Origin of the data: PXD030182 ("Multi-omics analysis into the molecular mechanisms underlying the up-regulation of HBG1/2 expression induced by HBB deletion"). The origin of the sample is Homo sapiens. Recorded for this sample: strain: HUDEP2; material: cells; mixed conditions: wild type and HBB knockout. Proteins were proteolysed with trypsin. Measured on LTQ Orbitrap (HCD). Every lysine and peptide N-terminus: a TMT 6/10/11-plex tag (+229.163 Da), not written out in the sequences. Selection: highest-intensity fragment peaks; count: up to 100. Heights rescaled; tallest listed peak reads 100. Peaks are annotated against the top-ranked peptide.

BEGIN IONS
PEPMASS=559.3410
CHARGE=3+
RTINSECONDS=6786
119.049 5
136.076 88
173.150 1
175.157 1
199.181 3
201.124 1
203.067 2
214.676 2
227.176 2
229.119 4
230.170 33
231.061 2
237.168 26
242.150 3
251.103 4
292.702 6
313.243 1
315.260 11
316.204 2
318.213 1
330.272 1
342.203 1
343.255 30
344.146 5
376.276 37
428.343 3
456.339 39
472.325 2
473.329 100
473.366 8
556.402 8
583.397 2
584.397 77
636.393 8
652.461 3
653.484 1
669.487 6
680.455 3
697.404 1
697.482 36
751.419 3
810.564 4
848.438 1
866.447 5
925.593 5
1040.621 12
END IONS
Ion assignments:
| m/z | ion |
|---|---|
| 376.28 | y1 |
| 473.33 | y2 |
| 237.17 | y2(2+) |
| 636.39 | y3 |
| 751.42 | y4 |
| 866.45 | y5 |
| 343.26 | b1 |
| 456.34 | b2 |
| 584.40 | b3 |
| 697.48 | b4 |
| 810.56 | b5 |
| 925.59 | b6 |
| 1040.62 | b7 |
| 848.44 | y5-H2O |
| 680.46 | b4-NH3 |
| 315.26 | a1 |
| 428.34 | a2 |
| 556.40 | a3 |
| 669.49 | a4 |
| 199.18 | int. LL-CO |
| 201.12 | int. LD-CO |
| 203.07 | int. DD-CO |
| 227.18 | int. LL |
| 229.12 | int. LD |
| 231.06 | int. DD |
| 242.15 | int. IQ |
| 342.20 | int. LLD |
| 344.15 | int. LDD |
| 136.08 | immonium Y |
| 230.17 | tag ion |
Possible identities:
1. IIQLLDDYPK (prob. 0.99)
Mods: only the fixed ones; Elemental formula: C73[13C]8H132N14[15N]2O21; Calculated mass: 1674.9962 Da; Error: +3.0 ppm; Bonds covered: 9 of 9; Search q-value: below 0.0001; Neutral mass: 1675.001 Da